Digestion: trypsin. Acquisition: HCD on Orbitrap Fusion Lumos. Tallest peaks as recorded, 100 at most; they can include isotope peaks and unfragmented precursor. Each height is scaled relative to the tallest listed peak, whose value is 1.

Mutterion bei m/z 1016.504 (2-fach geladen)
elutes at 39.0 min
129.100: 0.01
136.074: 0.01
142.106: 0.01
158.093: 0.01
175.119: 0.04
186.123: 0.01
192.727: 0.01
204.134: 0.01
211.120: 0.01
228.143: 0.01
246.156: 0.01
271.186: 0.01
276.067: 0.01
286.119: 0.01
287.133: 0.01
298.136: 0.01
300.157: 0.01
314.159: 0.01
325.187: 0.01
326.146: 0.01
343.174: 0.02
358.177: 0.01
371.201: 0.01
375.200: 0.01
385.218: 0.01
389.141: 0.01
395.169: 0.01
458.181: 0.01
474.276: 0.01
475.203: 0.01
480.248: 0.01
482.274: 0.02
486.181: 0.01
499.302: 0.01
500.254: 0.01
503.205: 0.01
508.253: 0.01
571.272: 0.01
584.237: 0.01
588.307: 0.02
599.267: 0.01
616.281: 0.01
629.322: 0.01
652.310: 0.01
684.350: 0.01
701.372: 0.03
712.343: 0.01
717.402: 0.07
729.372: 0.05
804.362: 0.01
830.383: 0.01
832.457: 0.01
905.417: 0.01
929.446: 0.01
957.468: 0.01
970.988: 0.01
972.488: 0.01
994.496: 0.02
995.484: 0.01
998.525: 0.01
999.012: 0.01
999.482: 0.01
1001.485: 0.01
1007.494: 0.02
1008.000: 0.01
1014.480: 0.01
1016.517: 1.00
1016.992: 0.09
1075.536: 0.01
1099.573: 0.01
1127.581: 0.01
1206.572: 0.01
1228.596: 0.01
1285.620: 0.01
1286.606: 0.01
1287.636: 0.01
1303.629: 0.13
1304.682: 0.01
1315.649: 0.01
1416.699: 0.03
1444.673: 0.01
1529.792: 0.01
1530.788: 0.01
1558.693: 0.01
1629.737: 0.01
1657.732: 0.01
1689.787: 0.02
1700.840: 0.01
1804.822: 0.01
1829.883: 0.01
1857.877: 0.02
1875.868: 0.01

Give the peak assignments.
175.119	y1
375.200	y3
474.276	y4
588.307	y5
905.417	y8
1075.536	y10
1206.572	y11
1303.629	y12
652.310	y12++
1416.699	y13
1529.792	y14
1804.822	y16
228.143	b2
343.174	b3
503.205	b4
616.281	b5
729.372	b6
957.468	b8
1014.480	b9
1127.581	b10
1228.596	b11
1315.649	b12
1444.673	b13
1857.877	b17
929.446	b17++
158.093	y1-NH3
287.133	y2-NH3
358.177	y3-NH3
571.272	y5-NH3
1001.485	y9-NH3
1285.620	y12-H2O
1286.606	y12-NH3
972.488	y17-NH3++
211.120	b2-NH3
326.146	b3-NH3
486.181	b4-NH3
599.267	b5-NH3
712.343	b6-NH3
475.203	a4
701.372	a6
1099.573	a10
1829.883	a17
1007.494	parent-H2O++
286.119	int PMG
300.157	int VAE
500.254	int PMGIT
1008.000	parent-H2O++ isotope
1530.788	y14 isotope

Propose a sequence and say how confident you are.
ARDC(+57.02)LIPMGITSENVAER
Estimated probability: 99%

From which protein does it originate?
3-ketoacyl-CoA thiolase B, peroxisomal (Acaa1b, Q8VCH0), residues 174 to 191.

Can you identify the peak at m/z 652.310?
You are looking at y12++ at m/z 652.310, which corresponds to the last 12 residues (PMGITSENVAER), charge 2+.

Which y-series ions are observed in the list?
y1, y3, y4, y5, y8, y10, y11, y12, y13, y14 and y16.

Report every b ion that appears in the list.
b2, b3, b4, b5, b6, b8, b9, b10, b11, b12, b13 and b17.